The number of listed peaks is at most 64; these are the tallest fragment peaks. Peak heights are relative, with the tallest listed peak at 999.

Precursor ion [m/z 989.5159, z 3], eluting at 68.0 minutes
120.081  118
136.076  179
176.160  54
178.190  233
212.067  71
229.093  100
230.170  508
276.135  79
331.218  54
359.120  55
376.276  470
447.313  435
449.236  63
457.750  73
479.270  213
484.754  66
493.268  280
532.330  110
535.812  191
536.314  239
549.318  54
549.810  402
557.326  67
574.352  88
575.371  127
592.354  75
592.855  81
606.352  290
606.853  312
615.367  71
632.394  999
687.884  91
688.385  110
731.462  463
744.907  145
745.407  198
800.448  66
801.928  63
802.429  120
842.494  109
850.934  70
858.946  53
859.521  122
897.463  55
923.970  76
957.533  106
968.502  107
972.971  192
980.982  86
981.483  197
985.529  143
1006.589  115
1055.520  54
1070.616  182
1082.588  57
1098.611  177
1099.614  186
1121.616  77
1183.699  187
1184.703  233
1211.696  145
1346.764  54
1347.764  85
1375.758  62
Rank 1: (+229.16)-TSRPENAIIYNNNEDFQVGQAK(+229.16)
Probability: 99%
PTMs: a TMT 6/10/11-plex tag on the N-terminus and a TMT 6/10/11-plex tag on K22 | Monoisotopic mass: 2965.5299 Da | Precursor mass error: -1.4 ppm | Share of listed intensity explained: 81% | Backbone bonds with an ion: 19 of 21 | Source protein: Transketolase (TKT, P29401) | Position in protein: 472-493 | Taxon: Homo sapiens | Observed mass: 2965.526 Da
Fragment assignments:
120.081  118 "imm(F)"
136.076  179 "imm(Y)"
176.160  54 "unknown"
178.190  233 "unknown"
212.067  71 "unknown"
229.093  100 "int(NN)"
230.170  508 "whole tag"
276.135  79 "int(FQ)"
331.218  54 "b1"
359.120  55 "int(NED)"
376.276  470 "y1"
447.313  435 "y2"
449.236  63 "b6-NH3++"
457.750  73 "b6++"
479.270  213 "unknown"
484.754  66 "b7-NH3++"
493.268  280 "b7++"
532.330  110 "unknown"
535.812  191 "unknown"
536.314  239 "unknown"
549.318  54 "unknown"
549.810  402 "b8++"
557.326  67 "b3-NH3"
574.352  88 "b3"
575.371  127 "y3"
592.354  75 "unknown"
592.855  81 "unknown"
606.352  290 "b9++"
606.853  312 "b9++ isotope"
615.367  71 "y4-NH3"
632.394  999 "y4"
687.884  91 "b10++"
688.385  110 "b10++ isotope"
731.462  463 "y5"
744.907  145 "b11++"
745.407  198 "b11++ isotope"
800.448  66 "b5"
801.928  63 "b12++"
802.429  120 "b12++ isotope"
842.494  109 "y6-NH3"
850.934  70 "unknown"
858.946  53 "b13++"
859.521  122 "y6"
897.463  55 "b6-NH3"
923.970  76 "unknown"
957.533  106 "a7"
968.502  107 "b7-NH3"
972.971  192 "unknown"
980.982  86 "b15++"
981.483  197 "b15++ isotope"
985.529  143 "b7"
1006.589  115 "y7"
1055.520  54 "unknown"
1070.616  182 "a8"
1082.588  57 "unknown"
1098.611  177 "b8"
1099.614  186 "b8 isotope"
1121.616  77 "y8"
1183.699  187 "a9"
1184.703  233 "a9 isotope"
1211.696  145 "b9"
1346.764  54 "unknown"
1347.764  85 "unknown"
1375.758  62 "unknown"

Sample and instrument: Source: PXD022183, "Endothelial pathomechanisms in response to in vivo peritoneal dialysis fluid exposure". The sample was taken from Homo sapiens. Proteins were cut into peptides with trypsin. Run on Q Exactive, fragmented with HCD.